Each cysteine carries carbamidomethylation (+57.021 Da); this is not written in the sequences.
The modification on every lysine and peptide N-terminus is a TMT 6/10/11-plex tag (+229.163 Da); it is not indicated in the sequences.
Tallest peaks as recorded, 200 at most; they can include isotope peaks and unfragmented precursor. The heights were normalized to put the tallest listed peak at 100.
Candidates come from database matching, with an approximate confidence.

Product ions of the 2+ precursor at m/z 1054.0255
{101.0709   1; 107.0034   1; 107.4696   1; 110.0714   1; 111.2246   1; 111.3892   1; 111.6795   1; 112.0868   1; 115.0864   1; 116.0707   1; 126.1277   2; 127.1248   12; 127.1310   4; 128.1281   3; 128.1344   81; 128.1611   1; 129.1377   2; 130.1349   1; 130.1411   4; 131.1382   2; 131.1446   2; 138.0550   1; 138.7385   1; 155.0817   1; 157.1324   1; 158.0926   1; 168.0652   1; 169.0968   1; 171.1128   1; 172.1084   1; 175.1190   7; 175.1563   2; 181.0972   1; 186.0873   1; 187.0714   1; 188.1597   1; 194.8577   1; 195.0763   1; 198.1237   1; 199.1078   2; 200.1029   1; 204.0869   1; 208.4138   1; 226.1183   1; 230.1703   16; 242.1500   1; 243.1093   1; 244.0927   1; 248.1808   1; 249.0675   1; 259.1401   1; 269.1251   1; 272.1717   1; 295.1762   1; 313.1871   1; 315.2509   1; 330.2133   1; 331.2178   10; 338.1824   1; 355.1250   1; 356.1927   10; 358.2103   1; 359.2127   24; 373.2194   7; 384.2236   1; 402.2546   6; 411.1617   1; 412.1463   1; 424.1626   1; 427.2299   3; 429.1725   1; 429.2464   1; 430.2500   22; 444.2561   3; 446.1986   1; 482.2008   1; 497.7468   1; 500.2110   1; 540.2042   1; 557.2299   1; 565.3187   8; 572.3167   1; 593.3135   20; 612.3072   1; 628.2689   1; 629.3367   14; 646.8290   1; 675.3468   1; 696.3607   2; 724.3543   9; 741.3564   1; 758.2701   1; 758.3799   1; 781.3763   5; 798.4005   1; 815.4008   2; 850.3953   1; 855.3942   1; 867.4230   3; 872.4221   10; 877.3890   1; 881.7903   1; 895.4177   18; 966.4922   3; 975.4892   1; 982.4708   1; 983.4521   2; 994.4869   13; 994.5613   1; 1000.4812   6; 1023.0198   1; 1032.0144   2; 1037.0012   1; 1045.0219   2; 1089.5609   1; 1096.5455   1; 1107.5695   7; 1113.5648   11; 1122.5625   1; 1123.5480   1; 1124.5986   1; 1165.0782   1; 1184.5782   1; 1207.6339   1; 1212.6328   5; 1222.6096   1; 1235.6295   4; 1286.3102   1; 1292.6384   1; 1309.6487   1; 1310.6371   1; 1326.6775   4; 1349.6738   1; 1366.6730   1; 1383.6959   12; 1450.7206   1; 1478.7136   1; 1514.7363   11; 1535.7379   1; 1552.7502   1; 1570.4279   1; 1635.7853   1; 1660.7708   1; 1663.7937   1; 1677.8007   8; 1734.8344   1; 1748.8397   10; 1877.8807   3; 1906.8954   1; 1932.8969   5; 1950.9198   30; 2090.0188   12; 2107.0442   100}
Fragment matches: 175.12 [y1] | 373.22 [y3] | 444.26 [y4] | 572.32 [y5] | 629.34 [y6] | 758.38 [y7] | 815.40 [y8] | 872.42 [y9] | 1000.48 [y10] | 1113.56 [y11] | 1212.63 [y12] | 1326.68 [y13] | 1383.70 [y14] | 1514.74 [y15] | 1677.80 [y16] | 1748.84 [y17] | 359.21 [b1] | 430.25 [b2] | 593.31 [b3] | 724.35 [b4] | 781.38 [b5] | 895.42 [b6] | 994.49 [b7] | 1107.57 [b8] | 1235.63 [b9] | 1349.67 [b11] | 1478.71 [b12] | 1535.74 [b13] | 1663.79 [b14] | 1734.83 [b15] | 158.09 [y1-17] | 259.14 [y2-17] | 356.19 [y3-17] | 427.23 [y4-17] | 612.31 [y6-17] | 741.36 [y7-17] | 855.39 [y9-17] | 982.47 [y10-18] | 983.45 [y10-17] | 1096.55 [y11-17] | 1309.65 [y13-17] | 1366.67 [y14-17] | 1660.77 [y16-17] | 1089.56 [b8-18] | 331.22 [a1] | 402.25 [a2] | 565.32 [a3] | 696.36 [a4] | 867.42 [a6] | 966.49 [a7] | 1207.63 [a9] | 1450.72 [a12] | 1045.02 [p-18^2] | 2107.04 [p] | 169.10 [internal-AP] | 171.11 [internal-PT-28] | 172.11 [internal-QA-28] | 181.10 [internal-PT-18] | 186.09 [internal-QG] | 187.07 [internal-GE] | 199.11 [internal-PT] | 200.10 [internal-QA] | 242.15 [internal-LQ] | 243.11 [internal-QGG] | 244.09 [internal-GGE] | 384.22 [internal-GNVL] | 101.07 [immonium Q] | 112.09 [immonium R-17] | 230.17 [cleaved tag] | 126.13 [reporter ion] | 127.12 [reporter ion] | 127.13 [reporter ion] | 128.13 [reporter ion] | 128.13 [reporter ion] | 129.14 [reporter ion] | 130.13 [reporter ion] | 130.14 [reporter ion] | 131.14 [reporter ion] | 131.14 [reporter ion]
Sequence: EAYMGNVLQGGEGQAPTR
P(correct): 99%
Other possibilities: none close
PTMs: only the fixed ones
Precursor mass error: -0.1 ppm
Share of listed intensity explained: 86%
Bond coverage: 16 of 17
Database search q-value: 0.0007
From protein: Acetyl-CoA acetyltransferase, mitochondrial (ACAT1, P24752)
Protein positions: 88-105
Species: Homo sapiens
Order taken from the database: P16-T17

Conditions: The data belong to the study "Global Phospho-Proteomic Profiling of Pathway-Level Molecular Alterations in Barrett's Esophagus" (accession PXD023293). The sample comes from Homo sapiens. Experimental condition: material: esophageal biopsy; multiplexed: Barrett's esophagus, paired adjacent normal and non-Barrett's control biopsies. Enzymatic digestion was performed using trypsin. MS/MS acquired on Q Exactive HF-X. Where isotope peaks gave a fragment's charge, it was converted to its singly charged m/z.